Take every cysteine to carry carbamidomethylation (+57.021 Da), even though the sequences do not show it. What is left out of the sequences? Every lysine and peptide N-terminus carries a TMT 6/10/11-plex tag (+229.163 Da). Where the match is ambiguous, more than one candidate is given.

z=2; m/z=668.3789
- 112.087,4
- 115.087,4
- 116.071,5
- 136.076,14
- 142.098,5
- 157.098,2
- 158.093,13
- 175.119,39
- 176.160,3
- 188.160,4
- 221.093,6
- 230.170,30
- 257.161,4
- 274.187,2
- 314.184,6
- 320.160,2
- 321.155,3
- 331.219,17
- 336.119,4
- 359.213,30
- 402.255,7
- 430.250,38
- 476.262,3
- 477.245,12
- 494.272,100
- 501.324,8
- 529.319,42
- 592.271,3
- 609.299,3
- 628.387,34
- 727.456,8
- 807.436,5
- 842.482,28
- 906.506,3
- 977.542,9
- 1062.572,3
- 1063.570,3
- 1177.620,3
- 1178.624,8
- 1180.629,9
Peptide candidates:
* EAVVVDYGVR (near certain, 99%)
Modifications: only the fixed ones; Formula: C57[13C]4H99N14[15N]O18; Monoisotopic mass: 1334.7397 Da; Precursor mass error: +2.6 ppm; Intensity explained: 91%; Bond coverage: 8 of 9
Assigned peaks:
ion	m/z
R-NH3 immonium	112.087
Y immonium	136.076
internal-GV	157.098
y1-NH3	158.093
y1	175.119
internal-YG	221.093
cleaved tag	230.170
y2-NH3	257.161
y2	274.187
y3-NH3	314.184
internal-YGV	320.160
a1	331.219
internal-DYG	336.119
b1	359.213
a2	402.255
b2	430.250
y4-H2O	476.262
y4-NH3	477.245
y4	494.272
a3	501.324
b3	529.319
y5-NH3	592.271
y5	609.299
b4	628.387
b5	727.456
y7	807.436
b6	842.482
y8	906.506
y9	977.542
b8	1062.572
b8 13C	1063.570

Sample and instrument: The biological material was derived from Mus musculus. Experimental condition: strain: C57BL/6 background; material: tibialis anterior muscle; health: mixed: healthy and Duchenne muscular dystrophy models; time: 80 weeks of age; multiplexed genotypes: wild type, mdx, mdx52 (3 mice each); fraction: IEF fraction 31. Protein cleavage by trypsin. Instrument: Q Exactive, HCD.